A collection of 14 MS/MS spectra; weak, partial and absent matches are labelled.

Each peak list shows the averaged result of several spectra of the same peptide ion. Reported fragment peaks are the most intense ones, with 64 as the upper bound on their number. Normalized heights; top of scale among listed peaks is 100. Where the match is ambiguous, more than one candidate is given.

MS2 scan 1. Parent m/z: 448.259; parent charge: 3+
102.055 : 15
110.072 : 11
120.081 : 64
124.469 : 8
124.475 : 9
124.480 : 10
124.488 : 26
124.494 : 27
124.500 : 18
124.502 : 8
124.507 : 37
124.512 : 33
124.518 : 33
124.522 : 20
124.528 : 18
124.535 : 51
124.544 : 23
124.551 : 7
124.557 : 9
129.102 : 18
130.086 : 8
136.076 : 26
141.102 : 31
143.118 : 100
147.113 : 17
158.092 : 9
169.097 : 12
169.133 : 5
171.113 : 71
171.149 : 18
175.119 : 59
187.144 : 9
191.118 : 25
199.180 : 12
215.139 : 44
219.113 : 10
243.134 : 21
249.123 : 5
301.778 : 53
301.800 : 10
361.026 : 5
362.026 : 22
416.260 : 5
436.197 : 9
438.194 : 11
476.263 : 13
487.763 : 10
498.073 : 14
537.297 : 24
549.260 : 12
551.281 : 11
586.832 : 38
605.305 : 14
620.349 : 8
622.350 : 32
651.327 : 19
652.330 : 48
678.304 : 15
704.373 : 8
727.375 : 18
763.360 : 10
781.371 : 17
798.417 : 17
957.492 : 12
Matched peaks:
imm(E)	102.055
a2+	143.118
y1-NH3+	158.092
b2+	171.113
y1+	175.119
y4+	476.263
y8++	487.763
y9++	537.297
y10++	586.832
y5+	605.305
y11++	622.350
y6+	704.373
y8-NH3+	957.492
Sequences that fit:
1. VAVVNRVEGMLR (confidence 99%)
Order taken from the database: N5-R6, G9-L11

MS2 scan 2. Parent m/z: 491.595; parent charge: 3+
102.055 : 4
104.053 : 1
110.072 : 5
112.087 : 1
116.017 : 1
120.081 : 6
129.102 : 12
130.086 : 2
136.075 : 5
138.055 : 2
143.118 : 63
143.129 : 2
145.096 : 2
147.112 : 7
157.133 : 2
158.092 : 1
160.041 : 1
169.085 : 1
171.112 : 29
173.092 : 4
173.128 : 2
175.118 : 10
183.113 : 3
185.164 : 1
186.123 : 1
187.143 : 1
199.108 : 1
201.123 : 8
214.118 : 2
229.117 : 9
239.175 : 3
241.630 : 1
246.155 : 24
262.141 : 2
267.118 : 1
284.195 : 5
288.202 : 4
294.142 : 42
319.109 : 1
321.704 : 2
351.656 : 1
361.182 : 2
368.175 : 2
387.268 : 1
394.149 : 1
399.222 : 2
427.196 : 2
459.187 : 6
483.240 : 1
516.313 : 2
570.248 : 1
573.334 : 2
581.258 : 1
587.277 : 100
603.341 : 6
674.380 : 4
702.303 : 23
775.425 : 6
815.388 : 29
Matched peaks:
imm(E)	102.055
imm(R-NH3)	112.087
y1-NH3+	158.092
y1+	175.118
a2+	186.123
b2+	214.118
y2+	288.202
y3+	387.268
y4+	516.313
b7-H2O+	581.258
y5+	603.341
y6+	674.380
y7+	775.425
Sequences that fit:
1. VNSPGGSVTASEVIR (confidence 90%)
Order taken from the database: V1-N2, S3-V8

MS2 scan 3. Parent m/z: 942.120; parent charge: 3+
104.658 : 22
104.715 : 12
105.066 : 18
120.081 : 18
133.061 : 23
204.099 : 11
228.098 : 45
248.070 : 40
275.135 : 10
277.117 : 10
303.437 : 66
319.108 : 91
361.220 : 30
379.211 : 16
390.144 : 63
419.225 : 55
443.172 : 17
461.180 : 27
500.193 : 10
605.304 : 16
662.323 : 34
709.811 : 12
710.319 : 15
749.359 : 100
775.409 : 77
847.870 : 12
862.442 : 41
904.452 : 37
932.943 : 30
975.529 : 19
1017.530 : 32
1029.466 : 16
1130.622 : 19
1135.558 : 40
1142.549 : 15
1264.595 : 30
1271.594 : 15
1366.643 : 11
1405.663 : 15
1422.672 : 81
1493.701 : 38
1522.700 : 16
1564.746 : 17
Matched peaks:
imm(F)	120.081
y3+	379.211
b12++	709.811
b12++ M+1	710.319
y7+	775.409
b14++	847.870
y8+	904.452
y9+	1017.530
b9+	1029.466
y10+	1130.622
b10+	1142.549
b11+	1271.594
Sequences that fit:
1. VDARQDQTDIEM(+15.99)FELLEPIADGFR (confidence 90%)
Order taken from the database: V1-D9, F13-E14, P18-D21, G22-R24

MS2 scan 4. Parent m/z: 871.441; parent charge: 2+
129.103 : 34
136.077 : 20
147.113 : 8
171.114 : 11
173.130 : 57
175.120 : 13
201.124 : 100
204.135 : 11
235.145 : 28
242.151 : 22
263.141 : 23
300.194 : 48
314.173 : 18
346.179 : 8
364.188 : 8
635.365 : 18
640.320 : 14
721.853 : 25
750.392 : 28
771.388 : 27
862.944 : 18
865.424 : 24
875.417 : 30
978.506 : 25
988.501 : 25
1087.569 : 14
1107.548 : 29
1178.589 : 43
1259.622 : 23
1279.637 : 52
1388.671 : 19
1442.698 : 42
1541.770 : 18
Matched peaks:
y1-H2O+	129.103
imm(Y)	136.077
y1+	147.113
a2+	173.130
b2+	201.124
y2+	204.135
int. VY-CO	235.145
int. VY	263.141
b3+	300.194
int. AEI	314.173
int. VYT-H2O	346.179
int. VYT	364.188
y12++	640.320
y13++	721.853
y7+	750.392
y14++	771.388
y8+	865.424
y9+	978.506
y11+	1178.589
y12+	1279.637
y13+	1442.698
y14+	1541.770
Sequences that fit:
1. TVVYTAEIDDRFGAGK (confidence 99%)
Order taken from the database: T1-V2, A6-E7, D10-A14

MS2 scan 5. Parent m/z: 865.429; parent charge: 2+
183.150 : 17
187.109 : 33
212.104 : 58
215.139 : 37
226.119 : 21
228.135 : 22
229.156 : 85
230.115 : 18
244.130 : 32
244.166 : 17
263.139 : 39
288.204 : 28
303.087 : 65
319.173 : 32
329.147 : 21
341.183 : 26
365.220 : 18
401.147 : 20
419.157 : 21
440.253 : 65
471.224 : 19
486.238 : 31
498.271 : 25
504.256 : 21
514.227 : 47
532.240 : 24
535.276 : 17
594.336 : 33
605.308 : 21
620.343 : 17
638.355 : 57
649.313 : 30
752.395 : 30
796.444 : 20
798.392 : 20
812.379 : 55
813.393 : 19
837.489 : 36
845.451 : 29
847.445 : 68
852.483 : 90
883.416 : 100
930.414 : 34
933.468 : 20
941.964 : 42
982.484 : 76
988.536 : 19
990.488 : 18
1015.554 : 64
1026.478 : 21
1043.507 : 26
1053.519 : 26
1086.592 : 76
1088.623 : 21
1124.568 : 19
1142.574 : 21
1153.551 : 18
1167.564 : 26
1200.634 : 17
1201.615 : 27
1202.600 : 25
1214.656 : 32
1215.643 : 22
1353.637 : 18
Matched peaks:
a2+	187.109
y3+	319.173
y8+	845.451
y10+	1015.554
y11+	1086.592
y12+	1214.656
y12+ M+1	1215.643
Sequences that fit:
1. VDN(+0.98)WQAGLENALVSGR (confidence 90%)
Order taken from the database: V1-W4, G7-L8, E9-V13, S14-R16

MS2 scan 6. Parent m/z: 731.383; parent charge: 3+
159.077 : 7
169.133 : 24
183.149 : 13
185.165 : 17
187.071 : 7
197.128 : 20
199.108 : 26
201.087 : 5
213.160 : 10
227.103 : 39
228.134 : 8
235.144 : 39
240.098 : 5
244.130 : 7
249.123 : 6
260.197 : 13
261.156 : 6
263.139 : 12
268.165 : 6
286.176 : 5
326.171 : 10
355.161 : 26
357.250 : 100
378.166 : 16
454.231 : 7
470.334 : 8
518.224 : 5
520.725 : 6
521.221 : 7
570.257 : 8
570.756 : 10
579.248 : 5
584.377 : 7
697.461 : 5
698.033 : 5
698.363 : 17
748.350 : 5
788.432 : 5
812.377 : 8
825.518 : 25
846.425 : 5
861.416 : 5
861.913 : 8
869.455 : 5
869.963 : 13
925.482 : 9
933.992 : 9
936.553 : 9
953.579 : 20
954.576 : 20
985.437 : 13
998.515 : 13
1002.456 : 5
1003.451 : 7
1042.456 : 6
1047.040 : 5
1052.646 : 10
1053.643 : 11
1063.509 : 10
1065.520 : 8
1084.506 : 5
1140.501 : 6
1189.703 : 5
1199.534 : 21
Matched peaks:
a2+	169.133
b2+	197.128
int. PE-CO	199.108
int. PE	227.103
int. VQ	228.134
y2+	260.197
b3+	326.171
int. PEQ	355.161
y3+	357.250
b4+	454.231
y4+	470.334
int. PEQY	518.224
b9++	570.756
y5+	584.377
y6+	697.461
y18+++	698.363
b13++	748.350
y14++	788.432
y8+	825.518
b15++	861.913
y15++	869.963
y16-NH3++	925.482
y16++	933.992
y9-NH3+	936.553
y9+	953.579
y9+ M+1	954.576
b8-H2O+	985.437
y17++	998.515
b8+	1003.451
y18++	1047.040
y10+	1052.646
y10+ M+1	1053.643
b9+	1140.501
y11+	1189.703
Sequences that fit:
1. VPEQYQ(+0.98)QEHVQGAINIPLK (confidence 50%)
2. VPEQYQQ(+0.98)EHVQGAINIPLK (confidence 45%)
Same sequence; the site is what is uncertain.

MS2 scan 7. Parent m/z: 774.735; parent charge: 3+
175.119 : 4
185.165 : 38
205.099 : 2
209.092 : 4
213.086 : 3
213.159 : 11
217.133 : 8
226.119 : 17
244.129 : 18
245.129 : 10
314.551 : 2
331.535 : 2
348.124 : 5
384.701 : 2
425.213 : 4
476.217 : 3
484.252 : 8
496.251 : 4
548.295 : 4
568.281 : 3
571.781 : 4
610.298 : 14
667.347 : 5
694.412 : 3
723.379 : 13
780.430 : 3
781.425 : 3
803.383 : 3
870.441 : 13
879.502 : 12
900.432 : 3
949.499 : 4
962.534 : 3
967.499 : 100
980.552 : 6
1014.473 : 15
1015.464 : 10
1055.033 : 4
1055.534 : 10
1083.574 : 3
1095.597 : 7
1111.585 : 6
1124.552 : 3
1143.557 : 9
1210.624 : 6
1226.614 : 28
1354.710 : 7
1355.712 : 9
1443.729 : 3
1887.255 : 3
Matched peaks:
y1+	175.119
a2+	185.165
int. PD	213.086
b2+	213.159
int. DK	244.129
y2-NH3+	245.129
int. TMD	348.124
y3+	425.213
int. TMDK	476.217
y8++	484.252
y4+	496.251
y9++	548.295
y5+	610.298
y6+	723.379
b7+	781.425
y7+	870.441
b17++	949.499
y8+	967.499
y18++	1055.534
y9+	1095.597
y10+	1210.624
b12+	1355.712
Sequences that fit:
1. VLPDRQ(+0.98)AVTMDKPFLNAYSR (confidence 80%)
2. VLPDR(+0.98)QAVTMDKPFLNAYSR (confidence 15%)
Same sequence; the site is what is uncertain.

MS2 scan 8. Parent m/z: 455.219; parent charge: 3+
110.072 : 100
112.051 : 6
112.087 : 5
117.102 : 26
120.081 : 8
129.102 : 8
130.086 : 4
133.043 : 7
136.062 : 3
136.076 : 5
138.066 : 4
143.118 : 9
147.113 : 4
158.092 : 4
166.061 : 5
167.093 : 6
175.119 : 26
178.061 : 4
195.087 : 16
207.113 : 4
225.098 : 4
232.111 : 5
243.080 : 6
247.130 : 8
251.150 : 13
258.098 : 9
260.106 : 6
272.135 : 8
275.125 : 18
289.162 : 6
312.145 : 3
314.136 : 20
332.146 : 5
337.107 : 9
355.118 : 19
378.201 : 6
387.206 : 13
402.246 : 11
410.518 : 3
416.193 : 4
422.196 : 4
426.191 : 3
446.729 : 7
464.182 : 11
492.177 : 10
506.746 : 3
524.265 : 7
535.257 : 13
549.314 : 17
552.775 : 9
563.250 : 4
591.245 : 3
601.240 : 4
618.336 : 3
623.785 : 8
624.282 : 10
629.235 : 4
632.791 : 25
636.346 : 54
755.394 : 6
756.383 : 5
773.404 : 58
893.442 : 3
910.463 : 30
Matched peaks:
imm(H)	110.072
imm(R-NH3)	112.087
imm(F)	120.081
imm(C(cam))	133.043
y1-NH3+	158.092
int. GH-CO	167.093
y1+	175.119
int. GH	195.087
int. HS	225.098
a2+	232.111
int. HH-CO	247.130
b2+	260.106
y2-NH3+	272.135
int. HH	275.125
y2+	289.162
int. GHH	332.146
int. C(+57.02)GH	355.118
y6-H2O++	378.201
y6++	387.206
y3+	402.246
y10+++	422.196
y7-H2O++	446.729
int. C(+57.02)GHH	492.177
y8++	524.265
y4+	549.314
y9++	552.775
a5+	563.250
b5+	591.245
y5-H2O+	618.336
y10-H2O++	623.785
y10-NH3++	624.282
y10++	632.791
y5+	636.346
y6-H2O+	755.394
y6-NH3+	756.383
y6+	773.404
y7-NH3+	893.442
y7+	910.463
Sequences that fit:
1. VC(+57.02)GHHHSFINR (confidence 99%)
Order taken from the database: none

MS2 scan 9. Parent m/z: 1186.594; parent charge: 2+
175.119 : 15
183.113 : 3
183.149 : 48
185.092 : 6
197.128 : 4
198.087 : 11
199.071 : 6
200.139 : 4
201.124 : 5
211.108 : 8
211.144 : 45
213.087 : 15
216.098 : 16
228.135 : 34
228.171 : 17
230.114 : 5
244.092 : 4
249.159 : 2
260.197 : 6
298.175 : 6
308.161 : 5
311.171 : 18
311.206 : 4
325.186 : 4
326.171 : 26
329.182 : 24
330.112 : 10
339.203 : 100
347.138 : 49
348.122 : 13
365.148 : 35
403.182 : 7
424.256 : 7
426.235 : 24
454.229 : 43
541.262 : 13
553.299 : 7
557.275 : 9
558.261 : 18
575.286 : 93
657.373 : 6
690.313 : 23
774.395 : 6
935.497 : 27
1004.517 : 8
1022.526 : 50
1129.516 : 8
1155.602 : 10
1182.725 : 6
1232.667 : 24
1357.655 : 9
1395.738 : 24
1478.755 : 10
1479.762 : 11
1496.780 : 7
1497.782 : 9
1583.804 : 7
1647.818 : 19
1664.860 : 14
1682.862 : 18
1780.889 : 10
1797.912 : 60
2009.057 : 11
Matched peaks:
int. PL-CO	183.149
int. SP	185.092
int. QS-H2O	198.087
a2+	200.139
b2-NH3+	211.108
int. PL	211.144
int. DP	213.087
int. QS	216.098
b2+	228.135
int. QT	230.114
int. SPL	298.175
b3-H2O+	311.171
int. DPL	326.171
b3+	329.182
int. PLQ	339.203
y3-H2O+	347.138
y3-NH3+	348.122
y3+	365.148
int. TSVD	403.182
b4-H2O+	424.256
int. PLQS	426.235
int. DPLQ	454.229
b6-NH3+	553.299
y5-H2O+	557.275
y5-NH3+	558.261
y5+	575.286
y6+	690.313
b9+	935.497
b19++	1004.517
b10+	1022.526
b12+	1232.667
b13+	1395.738
b14-H2O+	1478.755
b14-NH3+	1479.762
b14+	1496.780
b14+ M+1	1497.782
b15+	1583.804
b16-H2O+	1664.860
b16+	1682.862
b17-NH3+	1780.889
b17+	1797.912
Sequences that fit:
1. VQTLGAVEHSPLYTSVDPLQSM (confidence 99%)
Order taken from the database: V1-Q2, L4-H9, P11-L12, P18-L19, Q20-M22

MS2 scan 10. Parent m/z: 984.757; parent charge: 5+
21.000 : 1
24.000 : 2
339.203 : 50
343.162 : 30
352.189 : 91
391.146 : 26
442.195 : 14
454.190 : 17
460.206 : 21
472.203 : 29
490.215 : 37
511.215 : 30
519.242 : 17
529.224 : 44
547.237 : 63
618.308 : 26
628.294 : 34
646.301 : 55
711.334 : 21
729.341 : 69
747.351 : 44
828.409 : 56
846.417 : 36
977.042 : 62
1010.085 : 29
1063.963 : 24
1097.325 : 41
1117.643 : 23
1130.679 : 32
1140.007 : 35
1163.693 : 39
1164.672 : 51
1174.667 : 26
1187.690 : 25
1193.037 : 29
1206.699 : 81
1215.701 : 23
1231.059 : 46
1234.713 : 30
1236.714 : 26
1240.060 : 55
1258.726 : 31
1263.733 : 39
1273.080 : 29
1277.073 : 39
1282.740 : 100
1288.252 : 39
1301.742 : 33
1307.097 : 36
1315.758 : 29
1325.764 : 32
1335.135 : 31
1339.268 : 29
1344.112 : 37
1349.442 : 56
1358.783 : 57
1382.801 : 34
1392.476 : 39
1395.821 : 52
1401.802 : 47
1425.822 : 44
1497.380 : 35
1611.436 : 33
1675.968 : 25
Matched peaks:
y3-H2O+	339.203
b4-H2O+	343.162
int. SSSE	391.146
b5-H2O+	472.203
b5+	490.215
a6+	519.242
b6-H2O+	529.224
b6+	547.237
a7+	618.308
b7-H2O+	628.294
b7+	646.301
b8-H2O+	729.341
b8+	747.351
b9-H2O+	828.409
b9+	846.417
y22-NH3++	1174.667
y34+++	1193.037
y35+++	1236.714
y24++	1288.252
y39+++	1358.783
y30++	1611.436
Sequences that fit:
1. VSSSEGVTVGPVLMGVAKPVHVLTPIASVRRIVNMVALAVVEAQTQPL (confidence 60%)

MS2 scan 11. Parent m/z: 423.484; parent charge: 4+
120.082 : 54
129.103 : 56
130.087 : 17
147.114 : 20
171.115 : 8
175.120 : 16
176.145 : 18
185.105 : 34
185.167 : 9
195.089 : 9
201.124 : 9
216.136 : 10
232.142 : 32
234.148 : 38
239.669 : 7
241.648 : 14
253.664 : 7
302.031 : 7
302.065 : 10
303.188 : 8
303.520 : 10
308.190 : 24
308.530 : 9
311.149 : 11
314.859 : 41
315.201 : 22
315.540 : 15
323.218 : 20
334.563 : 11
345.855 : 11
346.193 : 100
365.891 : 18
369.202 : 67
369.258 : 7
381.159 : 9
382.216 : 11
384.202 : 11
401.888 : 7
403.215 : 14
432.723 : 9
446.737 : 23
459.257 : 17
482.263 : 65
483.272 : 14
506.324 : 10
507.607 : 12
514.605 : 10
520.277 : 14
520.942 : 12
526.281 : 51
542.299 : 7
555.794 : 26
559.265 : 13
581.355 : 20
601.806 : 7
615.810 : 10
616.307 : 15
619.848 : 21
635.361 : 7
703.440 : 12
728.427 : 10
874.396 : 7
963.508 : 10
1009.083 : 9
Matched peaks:
imm(F)	120.082
y1+	175.120
y3++	185.105
a2+	185.167
y2+	232.142
y4++	241.648
b4++	253.664
y3+	369.202
b3+	369.258
b6++	382.216
b7++	446.737
b8++	482.263
b4+	506.324
y9-NH3++	520.277
b9++	555.794
y5+	581.355
b5+	635.361
y6+	728.427
b8+	963.508
Sequences that fit:
1. VIRHEQEAFVLHGR (confidence 99%)
Order taken from the database: V1-R3

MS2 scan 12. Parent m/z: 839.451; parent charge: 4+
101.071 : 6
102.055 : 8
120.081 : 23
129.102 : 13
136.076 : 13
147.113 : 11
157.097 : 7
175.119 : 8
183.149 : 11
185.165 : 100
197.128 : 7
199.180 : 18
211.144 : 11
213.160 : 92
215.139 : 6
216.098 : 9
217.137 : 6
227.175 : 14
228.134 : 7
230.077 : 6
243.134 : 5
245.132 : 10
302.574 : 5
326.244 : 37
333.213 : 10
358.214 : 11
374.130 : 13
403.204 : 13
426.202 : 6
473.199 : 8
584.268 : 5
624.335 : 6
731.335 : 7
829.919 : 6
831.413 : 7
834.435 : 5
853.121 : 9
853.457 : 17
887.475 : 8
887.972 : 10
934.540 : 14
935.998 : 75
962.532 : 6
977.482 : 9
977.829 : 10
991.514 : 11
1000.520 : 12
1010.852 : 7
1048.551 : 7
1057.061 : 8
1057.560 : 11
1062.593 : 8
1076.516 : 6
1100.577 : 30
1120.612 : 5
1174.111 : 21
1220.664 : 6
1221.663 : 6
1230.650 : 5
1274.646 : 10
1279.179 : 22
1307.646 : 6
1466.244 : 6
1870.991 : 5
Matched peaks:
imm(Q)	101.071
imm(E)	102.055
imm(F)	120.081
y1-H2O+	129.102
y1+	147.113
int. VG	157.097
int. PL-CO	183.149
a2+	185.165
int. LT-H2O	197.128
int. IL-CO	199.180
int. PL	211.144
b2+	213.160
int. LT	215.139
int. IL	227.175
int. ND	230.077
int. IE	243.134
b3+	326.244
y3+	333.213
int. PLF	358.214
int. GSND	374.130
y16+++	624.335
y7+	834.435
y22+++	853.121
y22+++ M+1	853.457
y15++	887.475
y15++ M+1	887.972
y16++	935.998
y8+	962.532
y17++	1000.520
y18-NH3++	1048.551
y18++	1057.061
y18++ M+1	1057.560
y19++	1100.577
y20++	1174.111
y21++	1230.650
y22++	1279.179
y11+	1307.646
y16+	1870.991
Sequences that fit:
1. VILVGSNDPLFSIEPPQKLTEDKESWVSVK (confidence 99%)
Order taken from the database: V1-I2, V4-D8, P16-L19, T20-D22, E24-V27, S28-V29

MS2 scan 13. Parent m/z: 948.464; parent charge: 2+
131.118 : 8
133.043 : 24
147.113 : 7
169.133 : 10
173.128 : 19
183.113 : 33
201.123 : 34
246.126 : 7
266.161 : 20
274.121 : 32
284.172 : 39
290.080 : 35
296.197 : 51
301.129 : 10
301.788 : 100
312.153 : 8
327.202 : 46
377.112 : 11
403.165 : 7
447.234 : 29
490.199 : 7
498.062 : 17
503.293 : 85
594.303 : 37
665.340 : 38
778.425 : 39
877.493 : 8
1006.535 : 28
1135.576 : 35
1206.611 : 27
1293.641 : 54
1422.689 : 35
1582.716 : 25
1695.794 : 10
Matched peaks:
imm(C(cam))	133.043
y1+	147.113
a2+	173.128
b2-H2O+	183.113
b2+	201.123
int. LC(+57.02)-CO	246.126
y2-H2O+	266.161
int. LC(+57.02)	274.121
y2+	284.172
int. C(+57.02)E	290.080
b3-H2O+	296.197
int. YH	301.129
int. C(+57.02)ES	377.112
int. LC(+57.02)E	403.165
y3+	447.234
int. LC(+57.02)ES	490.199
y4+	594.303
y5+	665.340
y6+	778.425
y7+	877.493
y8+	1006.535
y9+	1135.576
y10+	1206.611
y11+	1293.641
y12+	1422.689
y13+	1582.716
y14+	1695.794
Sequences that fit:
1. VTLC(+57.02)ESAEEVLAFYHK (confidence 99%)
Order taken from the database: V1-T2

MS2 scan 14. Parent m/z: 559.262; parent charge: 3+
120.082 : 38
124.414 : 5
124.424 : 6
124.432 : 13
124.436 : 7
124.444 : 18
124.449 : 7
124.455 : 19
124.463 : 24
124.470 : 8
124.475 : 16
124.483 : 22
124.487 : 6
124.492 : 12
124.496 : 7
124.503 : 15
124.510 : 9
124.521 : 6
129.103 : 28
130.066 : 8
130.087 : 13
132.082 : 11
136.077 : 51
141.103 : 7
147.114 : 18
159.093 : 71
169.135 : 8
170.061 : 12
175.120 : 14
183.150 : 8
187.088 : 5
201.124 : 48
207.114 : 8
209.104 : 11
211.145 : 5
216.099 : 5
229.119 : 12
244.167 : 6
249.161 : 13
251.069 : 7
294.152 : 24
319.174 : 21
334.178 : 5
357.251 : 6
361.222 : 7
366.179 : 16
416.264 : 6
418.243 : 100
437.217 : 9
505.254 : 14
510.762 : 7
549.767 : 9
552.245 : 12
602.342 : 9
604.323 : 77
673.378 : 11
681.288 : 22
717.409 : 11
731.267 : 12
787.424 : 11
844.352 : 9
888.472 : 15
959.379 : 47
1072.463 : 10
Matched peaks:
imm(Y)	136.077
imm(W)	159.093
a2+	201.124
int. HA	209.104
b2+	229.119
y5-NH3++	294.152
y3+	361.222
b3+	366.179
y4+	418.243
b4+	437.217
b5+	552.245
y5+	604.323
b6+	681.288
y6+	717.409
b7+	844.352
b8+	959.379
b9+	1072.463
Sequences that fit:
1. VEHADEYDLWGSRV (confidence 99%)
Order taken from the database: V1-E2, S12-V14

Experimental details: The biological material was derived from Escherichia coli. Ion dissociation was performed by HCD.